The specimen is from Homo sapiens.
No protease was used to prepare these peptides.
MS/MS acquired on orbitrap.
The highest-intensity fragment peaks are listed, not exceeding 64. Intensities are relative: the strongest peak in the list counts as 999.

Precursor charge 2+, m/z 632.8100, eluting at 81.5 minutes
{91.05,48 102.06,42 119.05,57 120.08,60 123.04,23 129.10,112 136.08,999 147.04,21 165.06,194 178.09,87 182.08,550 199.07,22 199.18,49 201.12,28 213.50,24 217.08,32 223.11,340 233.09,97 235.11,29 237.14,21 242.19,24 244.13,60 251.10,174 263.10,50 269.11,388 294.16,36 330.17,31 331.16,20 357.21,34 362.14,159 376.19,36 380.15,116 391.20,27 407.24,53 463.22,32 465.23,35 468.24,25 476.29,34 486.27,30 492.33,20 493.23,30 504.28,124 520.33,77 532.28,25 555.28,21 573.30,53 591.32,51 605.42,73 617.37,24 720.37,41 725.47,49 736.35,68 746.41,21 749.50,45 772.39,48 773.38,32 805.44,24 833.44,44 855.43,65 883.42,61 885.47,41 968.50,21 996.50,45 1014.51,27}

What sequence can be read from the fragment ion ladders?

A neutral mass of 1263.605 Da follows from the precursor at m/z 632.8100 with charge 2+.

The y-ion series, read from the C-terminus, with a start of 19.018 (water plus a proton):
y1 182.08: +163.06 = Y
y2 269.11: +87.03 = S
y 772.39: +503.28 = a gap (residues unknown)
y 885.47: +113.08 = L/I
y 1014.51: +129.04 = E
From: last y ion; to: whole peptide (MH+); difference: 250.10 = possibly S + Y

Starting from a proton (1.007), the b series reads from the N-terminus:
b2 251.10: +250.09 = possibly C + F, or S + Y
b3 380.15: +129.05 = E
b4 493.23: +113.08 = L/I
b6 736.35: +243.12 = possibly D + K, or G + W, or R + S
b7 883.42: +147.07 = F
b8 996.50: +113.08 = L/I
Taking water and the last b ion from MH+ leaves 250.10 = possibly S + Y

So far the sequence reads [gap 250.09]EL[gap 243.12]FLSY, with masses in place of the unread parts. L is written for L/I.

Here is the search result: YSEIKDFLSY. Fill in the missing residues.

Gap 250.09 -> YS (250.095)
Gap 243.12 -> KD (243.122)
Its calculated mass is 1263.602 Da, and the precursor gives 1263.605.

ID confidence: firm
Identified fragments:
mz,ion
102.06,imm E
120.08,imm F
136.08,imm Y
182.08,y1
199.07,int. SE-H2O
201.12,int. LS
217.08,int. SE
223.11,a2
233.09,b2-H2O
235.11,int. DF-CO
242.19,int. IK
244.13,int. KD
251.10,b2
263.10,int. DF
269.11,y2
330.17,int. SEI
357.21,int. IKD
362.14,b3-H2O
376.19,int. DFL
380.15,b3
391.20,int. KDF
463.22,int. DFLS
465.23,a4
493.23,b4
504.28,int. IKDF
736.35,b6
772.39,y6
855.43,a7
883.42,b7
885.47,y7
996.50,b8
1014.51,y8